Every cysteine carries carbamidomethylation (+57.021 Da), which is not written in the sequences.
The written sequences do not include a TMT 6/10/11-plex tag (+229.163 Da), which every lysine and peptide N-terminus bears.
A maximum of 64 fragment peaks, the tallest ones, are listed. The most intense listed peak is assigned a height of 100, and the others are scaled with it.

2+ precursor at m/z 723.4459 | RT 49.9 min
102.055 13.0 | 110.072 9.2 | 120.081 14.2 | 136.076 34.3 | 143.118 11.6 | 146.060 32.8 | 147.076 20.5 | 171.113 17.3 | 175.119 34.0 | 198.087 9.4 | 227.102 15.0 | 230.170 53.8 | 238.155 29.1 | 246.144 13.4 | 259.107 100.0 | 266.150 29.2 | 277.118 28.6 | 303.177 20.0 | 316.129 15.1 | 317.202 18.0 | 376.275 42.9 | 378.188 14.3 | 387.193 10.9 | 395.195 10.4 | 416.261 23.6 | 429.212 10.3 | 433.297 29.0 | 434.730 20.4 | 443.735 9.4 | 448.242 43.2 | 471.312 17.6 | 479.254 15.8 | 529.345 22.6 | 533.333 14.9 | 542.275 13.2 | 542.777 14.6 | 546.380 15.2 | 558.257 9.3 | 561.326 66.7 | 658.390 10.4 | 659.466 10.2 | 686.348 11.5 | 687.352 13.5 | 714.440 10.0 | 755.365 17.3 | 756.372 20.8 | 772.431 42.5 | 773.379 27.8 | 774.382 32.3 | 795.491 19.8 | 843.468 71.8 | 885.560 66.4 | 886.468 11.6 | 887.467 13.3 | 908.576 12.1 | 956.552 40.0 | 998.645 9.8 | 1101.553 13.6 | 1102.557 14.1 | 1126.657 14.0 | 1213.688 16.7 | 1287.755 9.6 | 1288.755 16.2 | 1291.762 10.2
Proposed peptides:
* SMLPELLGK, very high, 99%
Modifications: only the fixed ones; Elemental formula: C60[13C]8H118N12[15N]2O17S; Monoisotopic mass: 1444.8729 Da; Mass error: +3.0 ppm; Explained intensity: 27%; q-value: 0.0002; Stretches of unproven order: P4-E5
Peak assignments: y(1) 376.275; y(2) 433.297; y(3) 546.380; y(4) 659.466; y(6) 885.560; y(7) 998.645; b(1) 317.202; b(2) 448.242; b(3) 561.326; a(3) 533.333; prec-H2O^2 714.440; immonium E 102.055; intact tag 230.170

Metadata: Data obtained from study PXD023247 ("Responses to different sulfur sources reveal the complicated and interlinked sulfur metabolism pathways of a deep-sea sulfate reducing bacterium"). The biological source of the sample is Oceanidesulfovibrio marinus. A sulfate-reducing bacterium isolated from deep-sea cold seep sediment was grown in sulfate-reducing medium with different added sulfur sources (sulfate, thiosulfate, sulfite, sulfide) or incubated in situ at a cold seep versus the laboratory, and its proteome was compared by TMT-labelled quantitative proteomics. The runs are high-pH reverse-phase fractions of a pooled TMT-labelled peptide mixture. Sample conditions: run type: fraction series; strain: CS1; material: cells. The enzyme used for digestion was trypsin. Instrument: Q Exactive Plus; fragmentation: HCD.